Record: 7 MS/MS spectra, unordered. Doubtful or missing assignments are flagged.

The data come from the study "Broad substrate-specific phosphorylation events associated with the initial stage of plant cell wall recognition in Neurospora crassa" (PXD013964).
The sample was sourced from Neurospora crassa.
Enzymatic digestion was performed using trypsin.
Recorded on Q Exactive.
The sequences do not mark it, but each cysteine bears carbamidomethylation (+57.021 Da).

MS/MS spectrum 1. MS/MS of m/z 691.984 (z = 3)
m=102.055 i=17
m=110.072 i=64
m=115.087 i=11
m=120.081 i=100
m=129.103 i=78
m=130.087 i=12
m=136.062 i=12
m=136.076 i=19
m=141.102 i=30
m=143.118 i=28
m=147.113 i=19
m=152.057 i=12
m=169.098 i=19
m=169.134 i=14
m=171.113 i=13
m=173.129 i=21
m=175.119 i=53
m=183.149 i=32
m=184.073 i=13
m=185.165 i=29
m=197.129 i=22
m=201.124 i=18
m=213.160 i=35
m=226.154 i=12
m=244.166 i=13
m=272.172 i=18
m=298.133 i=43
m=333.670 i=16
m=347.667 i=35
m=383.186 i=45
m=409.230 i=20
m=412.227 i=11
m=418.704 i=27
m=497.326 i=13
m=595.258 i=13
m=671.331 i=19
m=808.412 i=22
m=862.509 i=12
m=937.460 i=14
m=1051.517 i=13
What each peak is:
imm H	110.072
y1	175.119
b7 2+	383.186
b5 2+	298.133
b6 2+	347.667
b8 2+	418.704
y2	272.172
imm E	102.055
b5	595.258
Peptide candidates:
#1 RADHDVAAASSEGET(+79.97)PKPR (prob. 0.50)
#2 RADHDVAAASS(+79.97)EGETPKPR (prob. 0.25)
#3 RADHDVAAAS(+79.97)SEGETPKPR (prob. 0.15)
Too few site-determining ions to place the modification firmly.

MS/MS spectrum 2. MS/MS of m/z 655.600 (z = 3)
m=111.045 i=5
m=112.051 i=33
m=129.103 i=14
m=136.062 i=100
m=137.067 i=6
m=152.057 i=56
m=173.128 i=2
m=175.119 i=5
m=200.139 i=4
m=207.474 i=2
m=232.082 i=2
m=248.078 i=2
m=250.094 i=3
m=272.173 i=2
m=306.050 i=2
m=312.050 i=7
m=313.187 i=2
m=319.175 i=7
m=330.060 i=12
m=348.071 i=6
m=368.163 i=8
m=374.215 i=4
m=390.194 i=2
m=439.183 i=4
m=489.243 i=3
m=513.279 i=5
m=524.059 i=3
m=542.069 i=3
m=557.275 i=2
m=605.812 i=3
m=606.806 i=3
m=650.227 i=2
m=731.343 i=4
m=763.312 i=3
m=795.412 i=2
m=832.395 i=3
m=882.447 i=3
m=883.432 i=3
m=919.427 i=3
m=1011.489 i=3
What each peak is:
y1	175.119
y3	374.215
y6	731.343
b8-H3PO4 2+	439.183
y8	919.427
y4	489.243
y7	832.395
b7-H3PO4	763.312
b6-H3PO4	650.227
Peptide candidates:
#1 RAS(+79.97)DAS(+79.97)INASTNQDAQR (prob. 0.90)

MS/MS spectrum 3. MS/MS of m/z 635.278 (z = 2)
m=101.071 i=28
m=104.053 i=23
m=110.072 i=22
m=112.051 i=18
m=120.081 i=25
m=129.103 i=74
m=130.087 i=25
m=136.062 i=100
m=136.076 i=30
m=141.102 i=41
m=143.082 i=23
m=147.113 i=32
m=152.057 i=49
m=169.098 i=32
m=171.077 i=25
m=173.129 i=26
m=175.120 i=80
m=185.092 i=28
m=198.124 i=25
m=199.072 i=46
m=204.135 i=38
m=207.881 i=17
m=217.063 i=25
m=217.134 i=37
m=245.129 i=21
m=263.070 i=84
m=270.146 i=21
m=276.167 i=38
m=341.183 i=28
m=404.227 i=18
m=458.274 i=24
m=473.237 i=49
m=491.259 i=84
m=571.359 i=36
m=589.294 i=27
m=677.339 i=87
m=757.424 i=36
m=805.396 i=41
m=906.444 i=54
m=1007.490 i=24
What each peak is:
y5	677.339
b2	263.070
y4	491.259
y1	175.120
y7	906.444
b2-CH4SO	199.072
y6	805.396
y2	276.167
imm Q	101.071
y8	1007.490
imm M	104.053
y3	404.227
Peptide candidates:
#1 M(+15.99)DTTQWSQTR (prob. 0.99)

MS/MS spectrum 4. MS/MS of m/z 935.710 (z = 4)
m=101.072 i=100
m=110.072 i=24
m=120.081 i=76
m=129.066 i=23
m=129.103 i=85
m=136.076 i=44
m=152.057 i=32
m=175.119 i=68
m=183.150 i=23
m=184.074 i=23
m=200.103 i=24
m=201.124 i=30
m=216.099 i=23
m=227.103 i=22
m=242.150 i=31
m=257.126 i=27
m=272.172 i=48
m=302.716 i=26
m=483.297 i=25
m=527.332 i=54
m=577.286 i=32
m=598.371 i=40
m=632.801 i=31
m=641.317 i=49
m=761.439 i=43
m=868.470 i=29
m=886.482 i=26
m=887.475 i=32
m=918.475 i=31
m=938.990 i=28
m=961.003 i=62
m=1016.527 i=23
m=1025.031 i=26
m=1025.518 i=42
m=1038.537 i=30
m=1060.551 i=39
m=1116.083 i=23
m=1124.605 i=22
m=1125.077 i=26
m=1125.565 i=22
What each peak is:
imm Q	101.072
y1	175.119
y18-H3PO4 2+	961.003
y5	527.332
b11 2+	641.317
imm Y	136.076
y7	761.439
b9	1025.518
y6	598.371
y20-H3PO4 2+	1060.551
b10 2+	577.286
b11-NH3 2+	632.801
QI internal	242.150
b2	201.124
y16-H3PO4 2+	868.470
QQ internal	257.126
y19-H3PO4 2+	1025.031
QA internal	200.103
imm H	110.072
SQ internal	216.099
Peptide candidates:
#1 LSQQTTHTQQQIQAQGQSYSRPTS(+79.97)TLYAPIAAR (prob. 0.25)
#2 LSQQTTHTQQQIQAQGQS(+79.97)YSRPTSTLYAPIAAR (prob. 0.20)
#3 LSQQTTHTQQQIQAQGQSYSRPTST(+79.97)LYAPIAAR (prob. 0.20)
#4 LSQQTTHTQQQIQAQGQSYS(+79.97)RPTSTLYAPIAAR (prob. 0.15)
Too few site-determining ions to place the modification firmly.

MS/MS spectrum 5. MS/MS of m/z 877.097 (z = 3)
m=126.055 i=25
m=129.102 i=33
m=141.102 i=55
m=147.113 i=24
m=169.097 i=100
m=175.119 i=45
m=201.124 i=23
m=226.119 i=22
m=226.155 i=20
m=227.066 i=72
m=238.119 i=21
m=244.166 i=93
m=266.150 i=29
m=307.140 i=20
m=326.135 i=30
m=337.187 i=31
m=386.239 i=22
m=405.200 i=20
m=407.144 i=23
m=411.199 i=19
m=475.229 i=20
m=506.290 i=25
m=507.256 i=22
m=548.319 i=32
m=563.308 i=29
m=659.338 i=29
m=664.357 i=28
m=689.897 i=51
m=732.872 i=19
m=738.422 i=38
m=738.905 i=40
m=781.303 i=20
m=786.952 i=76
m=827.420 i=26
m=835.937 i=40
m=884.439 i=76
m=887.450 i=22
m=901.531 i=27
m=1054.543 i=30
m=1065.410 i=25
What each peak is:
y14-H3PO4 2+	786.952
y12-H3PO4 2+	689.897
y1	175.119
y14 2+	835.937
y13-H3PO4 2+	738.422
y4	548.319
PAPA internal	337.187
y4-NH3 2+	266.150
y7	901.531
y14-NH3 2+	827.420
b2	201.124
Peptide candidates:
#1 LSSS(+79.97)PAPAPAPPPPTIS(+79.97)PQKPYIR (prob. 0.60)
#2 LSS(+79.97)SPAPAPAPPPPTIS(+79.97)PQKPYIR (prob. 0.15)
#3 LSSS(+79.97)PAPAPAPPPPT(+79.97)ISPQKPYIR (prob. 0.10)
Too few site-determining ions to place the modification firmly.

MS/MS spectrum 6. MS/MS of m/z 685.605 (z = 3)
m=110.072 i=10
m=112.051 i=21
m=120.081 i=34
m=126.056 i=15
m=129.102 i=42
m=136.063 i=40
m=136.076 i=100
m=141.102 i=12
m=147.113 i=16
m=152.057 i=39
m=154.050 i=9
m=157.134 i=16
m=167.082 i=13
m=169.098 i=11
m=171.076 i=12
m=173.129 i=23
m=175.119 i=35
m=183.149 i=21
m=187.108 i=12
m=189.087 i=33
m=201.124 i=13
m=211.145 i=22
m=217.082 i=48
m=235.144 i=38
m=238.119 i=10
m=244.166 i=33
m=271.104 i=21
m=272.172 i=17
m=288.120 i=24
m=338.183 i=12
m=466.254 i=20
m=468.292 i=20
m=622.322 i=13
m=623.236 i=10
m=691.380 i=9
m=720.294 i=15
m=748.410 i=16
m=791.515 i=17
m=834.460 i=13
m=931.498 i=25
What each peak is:
imm Y	136.076
y1-H2O	129.102
a2	235.144
y2	244.166
y1	147.113
y6	720.294
y6-H3PO4	622.322
y5	623.236
Peptide candidates:
#1 YVGDENIYDVS(+79.97)PPDS(+79.97)PK (prob. 0.90)

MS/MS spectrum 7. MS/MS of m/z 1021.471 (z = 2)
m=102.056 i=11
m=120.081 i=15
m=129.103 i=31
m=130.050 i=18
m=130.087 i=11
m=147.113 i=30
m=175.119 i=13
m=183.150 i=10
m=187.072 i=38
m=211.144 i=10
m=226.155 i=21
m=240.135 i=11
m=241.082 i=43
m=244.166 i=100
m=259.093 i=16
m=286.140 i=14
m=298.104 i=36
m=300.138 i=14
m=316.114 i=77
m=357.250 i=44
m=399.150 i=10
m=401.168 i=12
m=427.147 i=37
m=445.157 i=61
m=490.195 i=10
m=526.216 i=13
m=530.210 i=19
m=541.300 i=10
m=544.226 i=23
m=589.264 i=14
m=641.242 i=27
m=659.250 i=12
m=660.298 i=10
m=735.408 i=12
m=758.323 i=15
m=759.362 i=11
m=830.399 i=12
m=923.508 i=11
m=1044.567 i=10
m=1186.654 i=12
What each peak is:
y2	244.166
b3	316.114
b4	445.157
y3	357.250
b2-H2O	241.082
EG internal	187.072
b4-H2O	427.147
b3-H2O	298.104
y1-H2O	129.103
y1	147.113
b6-H2O	641.242
b5	544.226
y2-H2O	226.155
b1	130.050
b2	259.093
b7	758.323
GEV internal	286.140
b5-H2O	526.216
b6	659.250
GEVD internal	401.168
y11-H3PO4	1186.654
a1	102.056
y1-NH3	130.087
LP-CO internal	183.150
LP internal	211.144
y9-H3PO4	1044.567
Peptide candidates:
#1 (+42.01)-SEGEVDVAAVS(+79.97)QYEVLPK (prob. 0.99)